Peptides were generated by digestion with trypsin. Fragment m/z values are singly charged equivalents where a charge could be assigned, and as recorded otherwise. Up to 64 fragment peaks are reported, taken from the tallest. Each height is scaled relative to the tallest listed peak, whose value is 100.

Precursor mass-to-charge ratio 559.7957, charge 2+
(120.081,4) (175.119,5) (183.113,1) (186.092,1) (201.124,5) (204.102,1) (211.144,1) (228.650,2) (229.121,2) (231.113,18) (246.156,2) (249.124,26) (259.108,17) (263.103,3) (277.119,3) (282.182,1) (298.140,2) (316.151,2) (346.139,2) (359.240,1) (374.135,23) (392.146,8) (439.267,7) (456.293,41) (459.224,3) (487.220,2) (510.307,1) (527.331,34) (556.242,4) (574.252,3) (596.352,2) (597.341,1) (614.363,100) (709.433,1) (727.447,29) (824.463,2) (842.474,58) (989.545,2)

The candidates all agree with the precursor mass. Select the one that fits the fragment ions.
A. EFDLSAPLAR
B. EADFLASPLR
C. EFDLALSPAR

EFDLSAPLAR, candidate A.

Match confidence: high
What each peak is:
175.119,y1
246.156,y2
359.240,y3
456.293,y4
527.331,y5
614.363,y6
727.447,y7
842.474,y8
989.545,y9
277.119,b2
392.146,b3
439.267,y4-NH3
510.307,y5-NH3
596.352,y6-H2O
597.341,y6-NH3
709.433,y7-H2O
824.463,y8-H2O
259.108,b2-H2O
374.135,b3-H2O
487.220,b4-H2O
574.252,b5-H2O
249.124,a2
183.113,LS-H2O internal
201.124,LS internal
211.144,PL internal
229.121,DL internal
263.103,FD internal
282.182,APL internal
298.140,DLS-H2O internal
316.151,DLS internal
120.081,immonium F